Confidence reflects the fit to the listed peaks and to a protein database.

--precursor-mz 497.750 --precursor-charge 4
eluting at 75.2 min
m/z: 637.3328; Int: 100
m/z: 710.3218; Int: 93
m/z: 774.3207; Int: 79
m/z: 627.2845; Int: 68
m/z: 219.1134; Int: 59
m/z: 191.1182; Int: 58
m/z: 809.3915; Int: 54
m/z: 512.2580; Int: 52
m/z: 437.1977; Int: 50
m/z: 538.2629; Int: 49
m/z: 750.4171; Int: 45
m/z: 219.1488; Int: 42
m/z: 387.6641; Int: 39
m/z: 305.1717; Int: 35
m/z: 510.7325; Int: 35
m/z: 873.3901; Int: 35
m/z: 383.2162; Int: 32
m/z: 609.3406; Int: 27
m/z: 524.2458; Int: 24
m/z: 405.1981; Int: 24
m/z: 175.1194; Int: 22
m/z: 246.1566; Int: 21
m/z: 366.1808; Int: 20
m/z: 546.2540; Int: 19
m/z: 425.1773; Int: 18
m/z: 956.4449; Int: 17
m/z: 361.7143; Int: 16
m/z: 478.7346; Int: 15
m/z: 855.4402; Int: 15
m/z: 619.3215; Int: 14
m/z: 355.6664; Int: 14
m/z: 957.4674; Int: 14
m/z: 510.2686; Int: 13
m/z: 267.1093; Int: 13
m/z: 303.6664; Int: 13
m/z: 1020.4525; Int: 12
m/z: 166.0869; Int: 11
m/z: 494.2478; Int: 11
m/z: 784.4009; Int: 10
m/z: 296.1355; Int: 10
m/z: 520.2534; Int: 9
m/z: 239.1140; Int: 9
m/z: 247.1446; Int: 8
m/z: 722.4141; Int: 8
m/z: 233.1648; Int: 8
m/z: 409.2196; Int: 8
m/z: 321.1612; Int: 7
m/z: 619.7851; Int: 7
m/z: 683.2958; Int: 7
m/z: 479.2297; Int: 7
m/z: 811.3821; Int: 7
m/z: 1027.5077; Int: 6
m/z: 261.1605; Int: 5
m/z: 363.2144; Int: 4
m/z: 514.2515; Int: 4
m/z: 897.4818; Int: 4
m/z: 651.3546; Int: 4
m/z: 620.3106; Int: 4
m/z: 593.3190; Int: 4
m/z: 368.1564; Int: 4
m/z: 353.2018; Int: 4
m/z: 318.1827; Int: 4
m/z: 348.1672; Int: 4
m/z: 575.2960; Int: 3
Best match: LGTHEVIFAFVM(+15.99)DEHAR
Conf.: confident
Modifications: oxidation on M12; Chemical formula: C89H134N24O26S; Share of listed intensity explained: 85%; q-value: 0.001; Peptide ends: one end was not made by the enzyme
Peak assignments: [(175.1194, "y1"), (191.1182, "internal-FA-CO"), (219.1134, "internal-FA"), (219.1488, "internal-FV-CO"), (233.1648, "internal-IF-CO"), (239.1140, "internal-TH"), (246.1566, "y2"), (247.1446, "internal-FV"), (261.1605, "internal-IF"), (267.1093, "internal-HE"), (296.1355, "internal-GTH"), (318.1827, "internal-AFV"), (348.1672, "internal-HEV-H2O"), (355.6664, "y6-CH4SO++"), (366.1808, "internal-HEV"), (368.1564, "internal-THE"), (383.2162, "y3"), (387.6641, "y6++"), (405.1981, "y7-CH4SO++"), (409.2196, "b4"), (425.1773, "internal-GTHE"), (437.1977, "y7++"), (478.7346, "y8-CH4SO++"), (494.2478, "y4-H2O"), (510.2686, "a5"), (510.7325, "y8++"), (512.2580, "y4"), (514.2515, "y9-CH4SO++"), (520.2534, "b5-H2O"), (538.2629, "b5"), (546.2540, "y9++"), (609.3406, "a6"), (619.3215, "b6-H2O"), (619.7851, "y10++"), (627.2845, "y5"), (637.3328, "b6"), (710.3218, "y6-CH4SO"), (750.4171, "b7"), (774.3207, "y6"), (809.3915, "y7-CH4SO"), (873.3901, "y7"), (897.4818, "b8"), (1020.4525, "y8")]

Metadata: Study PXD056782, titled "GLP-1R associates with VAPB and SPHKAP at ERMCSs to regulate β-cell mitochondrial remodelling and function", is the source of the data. The sample is from Rattus norvegicus. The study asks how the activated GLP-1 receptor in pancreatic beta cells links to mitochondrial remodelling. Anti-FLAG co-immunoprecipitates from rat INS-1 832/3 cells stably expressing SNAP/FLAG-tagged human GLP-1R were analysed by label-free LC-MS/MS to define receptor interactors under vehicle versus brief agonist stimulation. Sample details: material: beta cell line (insulinoma cells); extract: anti-FLAG co-immunoprecipitate, on-bead tryptic digest. Peptides were produced with trypsin as the protease. Instrument: Q Exactive (fragmentation by HCD).